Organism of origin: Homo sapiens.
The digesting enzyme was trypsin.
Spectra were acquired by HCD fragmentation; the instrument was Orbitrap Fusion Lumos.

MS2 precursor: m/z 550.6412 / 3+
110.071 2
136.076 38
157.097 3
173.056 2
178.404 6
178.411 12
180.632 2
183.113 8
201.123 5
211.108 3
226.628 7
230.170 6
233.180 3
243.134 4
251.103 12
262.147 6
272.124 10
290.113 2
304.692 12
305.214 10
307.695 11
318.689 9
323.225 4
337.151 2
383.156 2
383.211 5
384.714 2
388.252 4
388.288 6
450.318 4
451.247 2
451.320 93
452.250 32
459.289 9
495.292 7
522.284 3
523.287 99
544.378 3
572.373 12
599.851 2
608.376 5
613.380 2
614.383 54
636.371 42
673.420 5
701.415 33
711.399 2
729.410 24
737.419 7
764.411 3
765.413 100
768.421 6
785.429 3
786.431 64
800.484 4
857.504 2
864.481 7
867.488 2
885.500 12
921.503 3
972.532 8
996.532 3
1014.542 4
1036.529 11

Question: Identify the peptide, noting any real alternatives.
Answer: [TMTpro]-M[Oxidation]ALEVGDYK[TMTpro]
Probability: 0.99
Runners-up: -

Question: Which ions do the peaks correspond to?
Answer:
imm(Y)	136.076
int. VG	157.097
int. GD	173.056
int. LE	243.134
int. VGD	272.124
whole tag	305.214
y2²⁺	307.695
y4-H2O²⁺	384.714
y1	451.320
b1	452.250
b2-CH4SO	459.289
a2	495.292
b2	523.287
b3-CH4SO	572.373
a3	608.376
y2	614.383
b3	636.371
b4-CH4SO	701.415
y3-H2O	711.399
y3	729.410
a4	737.419
b4	765.413
y4-H2O	768.421
y4	786.431
b5-CH4SO	800.484
b6-CH4SO	857.504
b5	864.481
y5-H2O	867.488
y5	885.500
b6	921.503
b7-CH4SO	972.532
y6-H2O	996.532
y6	1014.542
b7	1036.529